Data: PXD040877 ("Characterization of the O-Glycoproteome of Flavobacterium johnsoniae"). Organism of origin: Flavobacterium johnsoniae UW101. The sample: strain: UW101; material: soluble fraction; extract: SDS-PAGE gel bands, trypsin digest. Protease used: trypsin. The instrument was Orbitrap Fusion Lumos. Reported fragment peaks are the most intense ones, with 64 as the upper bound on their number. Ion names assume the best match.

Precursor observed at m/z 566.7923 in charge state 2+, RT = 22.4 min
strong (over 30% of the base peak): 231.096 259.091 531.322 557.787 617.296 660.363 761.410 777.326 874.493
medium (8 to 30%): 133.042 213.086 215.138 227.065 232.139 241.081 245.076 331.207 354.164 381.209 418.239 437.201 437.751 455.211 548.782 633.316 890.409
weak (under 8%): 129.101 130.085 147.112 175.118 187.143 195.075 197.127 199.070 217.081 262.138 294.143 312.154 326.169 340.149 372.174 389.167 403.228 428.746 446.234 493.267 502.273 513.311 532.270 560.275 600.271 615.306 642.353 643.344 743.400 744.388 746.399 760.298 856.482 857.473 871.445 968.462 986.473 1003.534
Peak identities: 761.410 -> y(6), 874.493 -> y(7), 660.363 -> y(5), 259.091 -> b(2), 557.787 -> parent-H2O++, 531.322 -> y(4), 231.096 -> a(2), 241.081 -> b(2)-H2O, 437.751 -> y(7)++, 418.239 -> y(3), 381.209 -> y(6)++, 455.211 -> b(4)-H2O, 215.138 -> int LT, 354.164 -> b(3)-H2O, 743.400 -> y(6)-H2O, 147.112 -> y(1), 642.353 -> y(5)-H2O, 493.267 -> y(8)-H2O++, 372.174 -> b(3), 986.473 -> b(8), 744.388 -> y(6)-NH3, 187.143 -> int LT-CO, 129.101 -> y(1)-H2O, 856.482 -> y(7)-H2O, 968.462 -> b(8)-H2O, 502.273 -> y(8)++, 197.127 -> int LT-H2O, 130.085 -> y(1)-NH3, 262.138 -> y(2), 857.473 -> y(7)-NH3, 1003.534 -> y(8), 513.311 -> y(4)-H2O, 871.445 -> b(7), 428.746 -> y(7)-H2O++
Sequence: EELTEIRDK, very strong
Chemical formula: C47H81N13O19
Mass error: -6.3 ppm
Matched intensity: 64%
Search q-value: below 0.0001
Protein match: DNA gyrase subunit A (gyrA, A5FGR8)
Position in protein: 467-475
Taxon: Flavobacterium johnsoniae
Neutral mass: 1131.570 Da